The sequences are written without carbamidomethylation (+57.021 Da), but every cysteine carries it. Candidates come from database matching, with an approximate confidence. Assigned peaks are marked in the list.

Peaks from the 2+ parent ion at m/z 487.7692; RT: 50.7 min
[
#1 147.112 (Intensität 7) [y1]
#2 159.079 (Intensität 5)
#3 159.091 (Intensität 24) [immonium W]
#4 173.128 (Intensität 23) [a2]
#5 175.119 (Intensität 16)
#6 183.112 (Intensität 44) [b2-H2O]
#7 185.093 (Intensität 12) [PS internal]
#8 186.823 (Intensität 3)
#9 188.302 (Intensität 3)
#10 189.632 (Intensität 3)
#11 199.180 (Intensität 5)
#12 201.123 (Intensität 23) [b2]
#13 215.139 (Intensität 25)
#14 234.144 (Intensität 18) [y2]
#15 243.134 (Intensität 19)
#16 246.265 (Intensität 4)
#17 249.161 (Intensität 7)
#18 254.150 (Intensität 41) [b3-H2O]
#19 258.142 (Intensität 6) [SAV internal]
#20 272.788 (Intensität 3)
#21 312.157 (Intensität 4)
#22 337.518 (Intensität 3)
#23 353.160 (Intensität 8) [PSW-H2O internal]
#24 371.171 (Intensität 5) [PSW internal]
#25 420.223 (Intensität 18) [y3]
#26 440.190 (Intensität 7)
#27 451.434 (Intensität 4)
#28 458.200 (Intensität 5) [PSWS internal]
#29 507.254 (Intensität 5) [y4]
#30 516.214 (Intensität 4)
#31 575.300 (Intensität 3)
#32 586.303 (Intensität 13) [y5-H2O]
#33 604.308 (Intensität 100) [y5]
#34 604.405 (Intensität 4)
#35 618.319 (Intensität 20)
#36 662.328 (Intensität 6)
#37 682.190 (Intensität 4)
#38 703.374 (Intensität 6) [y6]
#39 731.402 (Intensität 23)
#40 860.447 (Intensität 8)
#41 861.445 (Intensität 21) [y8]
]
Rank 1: ISAVPSWSK, near certain, 99%
Formula: C45H71N11O13 | Backbone bonds with an ion: 8 of 8 | Protein match: Serine/threonine-protein phosphatase 2A activator (PTPA, Q15257) | Position in protein: 313-321 | Cleavage: one end was not made by the enzyme

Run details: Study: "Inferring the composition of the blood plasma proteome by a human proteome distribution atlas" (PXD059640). Sample origin: Homo sapiens. The digest was prepared with trypsin. Measured on Q Exactive (HCD).